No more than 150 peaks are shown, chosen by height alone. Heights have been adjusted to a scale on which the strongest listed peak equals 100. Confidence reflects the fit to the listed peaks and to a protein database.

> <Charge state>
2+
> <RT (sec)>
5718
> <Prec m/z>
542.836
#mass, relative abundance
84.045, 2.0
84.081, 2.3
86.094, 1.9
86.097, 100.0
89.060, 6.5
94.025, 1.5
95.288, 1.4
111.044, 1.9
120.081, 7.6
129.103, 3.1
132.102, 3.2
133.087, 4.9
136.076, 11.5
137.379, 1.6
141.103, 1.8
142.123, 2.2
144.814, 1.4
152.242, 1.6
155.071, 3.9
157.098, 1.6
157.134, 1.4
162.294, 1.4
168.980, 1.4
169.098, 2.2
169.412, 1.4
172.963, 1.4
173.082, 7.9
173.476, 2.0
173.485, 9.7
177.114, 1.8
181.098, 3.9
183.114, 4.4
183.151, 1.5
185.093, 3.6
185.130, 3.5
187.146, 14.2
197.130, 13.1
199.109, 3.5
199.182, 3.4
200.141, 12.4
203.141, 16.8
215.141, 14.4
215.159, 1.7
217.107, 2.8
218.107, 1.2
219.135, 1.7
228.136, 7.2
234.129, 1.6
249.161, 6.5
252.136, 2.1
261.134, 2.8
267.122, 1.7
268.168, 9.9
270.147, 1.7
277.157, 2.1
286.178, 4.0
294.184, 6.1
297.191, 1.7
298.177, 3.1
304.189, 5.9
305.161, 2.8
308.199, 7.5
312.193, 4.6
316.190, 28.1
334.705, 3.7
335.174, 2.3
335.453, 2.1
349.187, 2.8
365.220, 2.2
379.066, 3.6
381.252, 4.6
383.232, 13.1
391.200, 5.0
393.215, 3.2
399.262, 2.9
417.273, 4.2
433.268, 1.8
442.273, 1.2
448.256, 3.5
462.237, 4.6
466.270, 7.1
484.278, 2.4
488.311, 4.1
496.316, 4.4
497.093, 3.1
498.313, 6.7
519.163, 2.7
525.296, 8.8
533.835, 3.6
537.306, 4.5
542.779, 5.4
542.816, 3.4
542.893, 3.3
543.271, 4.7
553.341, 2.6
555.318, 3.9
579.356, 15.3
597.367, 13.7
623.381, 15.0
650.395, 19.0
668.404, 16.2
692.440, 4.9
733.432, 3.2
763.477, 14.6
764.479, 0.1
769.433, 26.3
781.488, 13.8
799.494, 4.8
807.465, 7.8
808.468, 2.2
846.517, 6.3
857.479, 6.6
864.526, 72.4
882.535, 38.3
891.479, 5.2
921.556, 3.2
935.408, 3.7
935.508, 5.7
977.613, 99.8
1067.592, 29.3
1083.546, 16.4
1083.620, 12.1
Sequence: ITAPTLALTIA
Conf.: 99%
Elemental formula: C50H89N11O15 | Bond coverage: 8 of 10 | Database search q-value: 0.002 | Observed mass: 1083.657 Da | Order not shown by the fragments: I1-T2, I10-A11
Labelled peaks: 86.097 is imm. L/I, 141.103 is internal AP-CO, 169.098 is internal AP, 181.098 is internal PT-H2O, 185.130 is y2-H2O+, 187.146 is a2+, 197.130 is b2-H2O+, 199.109 is internal PT, 203.141 is y2+, 215.141 is b2+, 252.136 is internal TAP-H2O, 268.168 is b3-H2O+, 270.147 is internal TAP, 286.178 is b3+, 294.184 is internal PTL-H2O, 304.189 is y3+, 312.193 is internal PTL, 365.220 is b4-H2O+, 383.232 is b4+, 399.262 is y4-H2O+, 417.273 is y4+, 466.270 is b5-H2O+, 484.278 is b5+, 488.311 is y5+, 496.316 is internal PTLAL, 533.835 is precursor-H2O++, 579.356 is b6-H2O+, 597.367 is b6+, 650.395 is b7-H2O+, 668.404 is b7+, 763.477 is b8-H2O+, 764.479 is b8-H2O+ 13C, 781.488 is b8+, 799.494 is y8+, 864.526 is b9-H2O+, 882.535 is b9+, 977.613 is b10-H2O+

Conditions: This one is from Homo sapiens. Was there a digestion step? No, the peptides were measured without protease treatment. The instrument used was Orbitrap Fusion.